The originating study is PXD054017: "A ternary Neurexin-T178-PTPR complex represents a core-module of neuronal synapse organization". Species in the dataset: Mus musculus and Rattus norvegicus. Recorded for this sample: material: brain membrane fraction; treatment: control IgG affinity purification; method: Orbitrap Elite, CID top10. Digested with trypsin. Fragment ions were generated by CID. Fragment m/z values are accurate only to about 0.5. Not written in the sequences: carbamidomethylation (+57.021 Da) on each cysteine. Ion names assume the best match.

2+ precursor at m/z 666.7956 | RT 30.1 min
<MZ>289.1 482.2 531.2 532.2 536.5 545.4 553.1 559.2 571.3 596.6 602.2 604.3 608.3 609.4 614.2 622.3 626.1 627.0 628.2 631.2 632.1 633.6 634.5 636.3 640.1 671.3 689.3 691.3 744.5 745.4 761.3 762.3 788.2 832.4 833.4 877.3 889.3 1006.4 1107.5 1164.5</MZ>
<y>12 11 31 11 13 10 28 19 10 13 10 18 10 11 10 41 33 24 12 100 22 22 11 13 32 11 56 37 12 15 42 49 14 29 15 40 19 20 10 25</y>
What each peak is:
289.1,y2+
545.4,y9-H2O++
571.3,b6+
604.3,y4+
614.2,a7+
622.3,y11-H2O++
631.2,y11++
691.3,y5+
745.4,y6-NH3+
762.3,y6+
877.3,y7+
1006.4,y8+
1107.5,y9+
1164.5,y10+
Assignment: APGTEDASWENR
Match confidence: 99%
Also possible: -
Modified residues: none | Elemental formula: C55H81N17O22 | Monoisotopic mass: 1331.5742 Da | Share of listed intensity explained: 43% | Bonds covered: 9 of 11 | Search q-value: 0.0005 | Observed mass: 1331.577 Da